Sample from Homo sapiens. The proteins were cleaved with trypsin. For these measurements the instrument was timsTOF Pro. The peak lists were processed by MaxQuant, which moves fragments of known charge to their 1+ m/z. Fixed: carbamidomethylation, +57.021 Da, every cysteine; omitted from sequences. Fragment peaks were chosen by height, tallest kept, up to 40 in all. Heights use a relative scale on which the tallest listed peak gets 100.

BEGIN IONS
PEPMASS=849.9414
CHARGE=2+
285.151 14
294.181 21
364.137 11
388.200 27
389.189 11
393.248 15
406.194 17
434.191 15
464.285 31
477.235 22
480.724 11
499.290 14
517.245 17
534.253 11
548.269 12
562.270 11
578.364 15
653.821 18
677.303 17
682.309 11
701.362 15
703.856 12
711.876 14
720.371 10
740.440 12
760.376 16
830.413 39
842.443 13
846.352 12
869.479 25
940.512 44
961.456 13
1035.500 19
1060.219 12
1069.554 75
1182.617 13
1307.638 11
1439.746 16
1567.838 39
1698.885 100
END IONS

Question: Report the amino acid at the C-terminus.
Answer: Residue: lysine (K).

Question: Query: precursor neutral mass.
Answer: The calculation (m/z − 1.00728) × 2 returns 1697.868 Da.

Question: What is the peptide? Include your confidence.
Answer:
* MKQELEAEYLAVFK [almost certain]

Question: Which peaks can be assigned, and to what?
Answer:
294.181	y2
388.200	b3
393.248	y3
406.194	int EYL
464.285	y4
477.235	int AEYL
499.290	int KQEL
517.245	b4
653.821	b11^2
720.371	y12^2
740.440	y6
830.413	b7
869.479	y7
940.512	y8
1069.554	y9
1439.746	y12
1567.838	y13
1698.885	parent

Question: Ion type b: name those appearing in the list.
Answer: b3, b4, b7 and b11.